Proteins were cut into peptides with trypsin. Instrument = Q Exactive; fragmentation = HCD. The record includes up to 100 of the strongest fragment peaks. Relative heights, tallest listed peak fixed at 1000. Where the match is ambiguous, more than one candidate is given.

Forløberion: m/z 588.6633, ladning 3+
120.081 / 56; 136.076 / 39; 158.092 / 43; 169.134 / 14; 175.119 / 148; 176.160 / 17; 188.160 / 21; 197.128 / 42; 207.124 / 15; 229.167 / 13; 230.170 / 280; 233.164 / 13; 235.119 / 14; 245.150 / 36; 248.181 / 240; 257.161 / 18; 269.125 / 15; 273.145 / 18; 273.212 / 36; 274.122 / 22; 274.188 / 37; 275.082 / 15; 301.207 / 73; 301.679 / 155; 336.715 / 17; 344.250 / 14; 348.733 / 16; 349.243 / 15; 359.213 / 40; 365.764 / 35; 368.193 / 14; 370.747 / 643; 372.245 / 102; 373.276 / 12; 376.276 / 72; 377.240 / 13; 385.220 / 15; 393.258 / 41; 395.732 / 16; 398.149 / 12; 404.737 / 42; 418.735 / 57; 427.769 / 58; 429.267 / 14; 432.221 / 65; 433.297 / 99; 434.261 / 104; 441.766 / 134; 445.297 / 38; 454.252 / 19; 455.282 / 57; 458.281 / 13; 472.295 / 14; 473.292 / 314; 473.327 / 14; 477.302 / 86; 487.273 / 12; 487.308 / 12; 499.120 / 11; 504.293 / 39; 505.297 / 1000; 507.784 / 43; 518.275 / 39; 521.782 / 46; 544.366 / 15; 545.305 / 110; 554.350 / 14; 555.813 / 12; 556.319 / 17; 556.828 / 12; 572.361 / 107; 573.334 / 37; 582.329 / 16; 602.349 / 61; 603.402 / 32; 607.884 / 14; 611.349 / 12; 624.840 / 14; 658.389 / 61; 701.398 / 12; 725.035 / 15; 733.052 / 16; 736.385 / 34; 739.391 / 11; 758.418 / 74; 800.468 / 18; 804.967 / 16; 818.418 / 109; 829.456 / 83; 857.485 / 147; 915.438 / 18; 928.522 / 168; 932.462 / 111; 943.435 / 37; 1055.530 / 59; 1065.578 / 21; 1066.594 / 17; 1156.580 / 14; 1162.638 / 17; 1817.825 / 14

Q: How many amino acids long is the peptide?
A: The peptide is 16 residues long.

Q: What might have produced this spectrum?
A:
* (+229.16)-FGAPPHAGGGIGLERV (99%)

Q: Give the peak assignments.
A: immonium F (120.081); tag ion (230.170); y2-NH3 (257.161); y2 (274.188); a1 (349.243); b1 (377.240); y3-H2O (385.220); b6²⁺ (418.735); b2 (434.261); b7²⁺ (454.252); a3 (477.302); b3 (505.297); y5 (573.334); b4 (602.349); b12²⁺ (624.840); y8 (800.468); y9 (857.485); y10 (928.522); y11 (1065.578); y12 (1162.638)